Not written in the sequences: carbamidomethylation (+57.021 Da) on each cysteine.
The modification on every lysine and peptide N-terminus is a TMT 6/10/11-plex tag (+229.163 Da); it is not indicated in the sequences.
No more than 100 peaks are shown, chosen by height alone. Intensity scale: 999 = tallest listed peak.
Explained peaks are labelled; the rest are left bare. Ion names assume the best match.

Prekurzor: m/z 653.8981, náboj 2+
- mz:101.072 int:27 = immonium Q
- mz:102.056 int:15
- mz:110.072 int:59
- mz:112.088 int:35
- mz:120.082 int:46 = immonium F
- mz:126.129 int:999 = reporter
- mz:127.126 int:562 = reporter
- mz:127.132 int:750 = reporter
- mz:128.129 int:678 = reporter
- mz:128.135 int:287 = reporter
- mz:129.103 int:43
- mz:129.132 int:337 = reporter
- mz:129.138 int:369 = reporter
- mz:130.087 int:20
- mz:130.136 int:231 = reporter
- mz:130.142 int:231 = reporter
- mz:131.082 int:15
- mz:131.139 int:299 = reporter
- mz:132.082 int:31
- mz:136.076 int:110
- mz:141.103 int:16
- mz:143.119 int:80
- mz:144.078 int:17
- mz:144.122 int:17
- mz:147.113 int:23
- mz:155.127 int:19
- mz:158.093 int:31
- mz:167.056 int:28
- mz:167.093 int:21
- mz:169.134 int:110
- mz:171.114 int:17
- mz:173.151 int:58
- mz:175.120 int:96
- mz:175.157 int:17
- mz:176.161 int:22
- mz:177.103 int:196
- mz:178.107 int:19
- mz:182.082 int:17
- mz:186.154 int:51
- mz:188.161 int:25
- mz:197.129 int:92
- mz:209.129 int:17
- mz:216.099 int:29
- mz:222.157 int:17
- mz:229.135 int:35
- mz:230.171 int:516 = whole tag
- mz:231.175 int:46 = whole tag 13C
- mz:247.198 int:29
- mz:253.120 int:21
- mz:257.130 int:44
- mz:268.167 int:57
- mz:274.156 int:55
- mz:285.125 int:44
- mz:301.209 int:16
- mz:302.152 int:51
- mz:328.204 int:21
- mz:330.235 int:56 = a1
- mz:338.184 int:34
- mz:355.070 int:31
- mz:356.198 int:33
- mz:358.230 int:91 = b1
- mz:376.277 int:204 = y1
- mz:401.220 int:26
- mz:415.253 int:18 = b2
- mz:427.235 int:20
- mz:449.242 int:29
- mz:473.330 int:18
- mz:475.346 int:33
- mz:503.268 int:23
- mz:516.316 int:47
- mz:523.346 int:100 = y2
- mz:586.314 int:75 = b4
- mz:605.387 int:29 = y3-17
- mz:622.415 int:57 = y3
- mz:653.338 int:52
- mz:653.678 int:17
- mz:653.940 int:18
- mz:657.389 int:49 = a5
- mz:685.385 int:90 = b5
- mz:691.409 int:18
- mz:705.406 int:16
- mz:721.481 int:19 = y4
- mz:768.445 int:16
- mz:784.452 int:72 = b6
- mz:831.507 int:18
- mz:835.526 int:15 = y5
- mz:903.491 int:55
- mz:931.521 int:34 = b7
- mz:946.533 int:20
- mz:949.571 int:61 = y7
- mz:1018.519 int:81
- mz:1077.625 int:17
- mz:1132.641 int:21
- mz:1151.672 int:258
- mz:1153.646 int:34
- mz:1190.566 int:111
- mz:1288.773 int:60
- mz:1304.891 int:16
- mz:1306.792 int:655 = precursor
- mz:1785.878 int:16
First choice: QGGNVVFK, high, 99%
Mods: only the fixed ones; Chemical formula: C54[13C]8H101N13[15N]2O15; Share of listed intensity explained: 71%; Bonds covered: 7 of 7; Protein's organism: Cupriavidus necator; Order not fixed by the main ion series: none

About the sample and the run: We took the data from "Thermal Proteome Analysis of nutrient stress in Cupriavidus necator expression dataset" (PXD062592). Sample source (organism): Cupriavidus necator H16. Conditions of this sample: strain: H16; material: cells. Cleavage enzyme: trypsin. Mass spectrometer used: Q Exactive. Fragment peaks have been charge-reduced to 1+ wherever their charge could be determined.